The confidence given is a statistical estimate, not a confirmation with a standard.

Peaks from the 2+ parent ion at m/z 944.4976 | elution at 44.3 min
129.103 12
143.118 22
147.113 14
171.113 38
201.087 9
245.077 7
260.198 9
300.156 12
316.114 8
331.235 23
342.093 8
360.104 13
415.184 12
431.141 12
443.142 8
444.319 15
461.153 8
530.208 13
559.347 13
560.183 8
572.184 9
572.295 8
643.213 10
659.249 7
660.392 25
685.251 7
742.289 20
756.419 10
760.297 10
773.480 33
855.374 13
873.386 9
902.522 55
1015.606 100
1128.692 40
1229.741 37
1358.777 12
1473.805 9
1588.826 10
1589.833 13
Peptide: VAEDDETILELTDIAIK (0.99)
Formula: C82H138N18O32
Error: +4.3 ppm
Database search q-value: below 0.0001
From protein: Gamma-glutamyl:cysteine ligase YbdK (ATP-grasp superfamily) (MMP0437, Q6M035)
Organism: Methanococcus maripaludis
Observed mass: 1886.981 Da
Order taken from the database: V1-A2
Identified fragments: 1015.606 (y9); 902.522 (y8); 1128.692 (y10); 171.113 (b2); 1229.741 (y11); 773.480 (y7); 660.392 (y6); 331.235 (y3); 143.118 (a2); 742.289 (b7-H2O); 444.319 (y4); 147.113 (y1); 559.347 (y5); 360.104 (EDD internal); 855.374 (b8-H2O); 1589.833 (y14 M+1); 530.208 (b5); 431.141 (AEDD internal); 1358.777 (y12); 300.156 (b3); 129.103 (y1-H2O); 415.184 (b4); 760.297 (b7); 1588.826 (y14); 873.386 (b8); 1473.805 (y13); 201.087 (AE internal); 260.198 (y2); 342.093 (EDD-H2O internal); 316.114 (AED internal); 461.153 (DDET internal); 245.077 (ED internal); 659.249 (b6)

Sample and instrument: Organisms in this study: Nitratidesulfovibrio vulgaris str. Hildenborough and Methanococcus maripaludis S2. Recorded for this sample: treatment: monoculture; material: whole cells; medium: CCMA medium, anaerobic, 37 °C; time: stationary phase. Cleaved with trypsin. The mass spectrometer used was Orbitrap Exploris 480, with HCD as the fragmentation method.